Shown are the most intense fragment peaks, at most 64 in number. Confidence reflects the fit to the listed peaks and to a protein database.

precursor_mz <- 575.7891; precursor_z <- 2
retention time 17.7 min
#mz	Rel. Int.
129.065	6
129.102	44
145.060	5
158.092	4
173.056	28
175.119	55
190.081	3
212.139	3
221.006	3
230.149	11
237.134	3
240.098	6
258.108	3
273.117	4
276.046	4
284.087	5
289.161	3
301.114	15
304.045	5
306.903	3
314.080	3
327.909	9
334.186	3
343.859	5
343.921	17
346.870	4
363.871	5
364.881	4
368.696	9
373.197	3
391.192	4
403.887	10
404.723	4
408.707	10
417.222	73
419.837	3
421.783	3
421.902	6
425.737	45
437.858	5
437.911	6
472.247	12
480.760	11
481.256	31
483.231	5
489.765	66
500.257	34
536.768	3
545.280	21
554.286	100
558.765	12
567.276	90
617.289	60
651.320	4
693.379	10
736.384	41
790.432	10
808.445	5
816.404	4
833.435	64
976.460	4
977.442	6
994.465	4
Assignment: (carb)-EQPPRPNNR
P(correct): 0.80
Observed mass: 1149.564 Da
Assignments: 175.119 -> y1, 289.161 -> y2, 500.257 -> y4, 425.737 -> y7^2, 489.765 -> y8^2, 173.056 -> b1, 301.114 -> b2, 651.320 -> b5, 976.460 -> b8, 158.092 -> y1-NH3, 483.231 -> y4-NH3, 736.384 -> y6-NH3, 368.696 -> y6-NH3^2, 833.435 -> y7-NH3, 417.222 -> y7-NH3^2, 481.256 -> y8-NH3^2, 284.087 -> b2-NH3, 145.060 -> a1, 273.117 -> a2, 567.276 -> precursor-NH3^2

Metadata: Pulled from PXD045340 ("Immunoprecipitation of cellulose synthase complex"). Organism of origin: Arabidopsis thaliana. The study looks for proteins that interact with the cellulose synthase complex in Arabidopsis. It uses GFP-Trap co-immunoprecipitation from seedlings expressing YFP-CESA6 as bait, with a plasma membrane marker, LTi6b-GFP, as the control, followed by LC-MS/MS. The proteins underwent trypsin digestion. Instrument used: Q Exactive. Fragmentation used: HCD.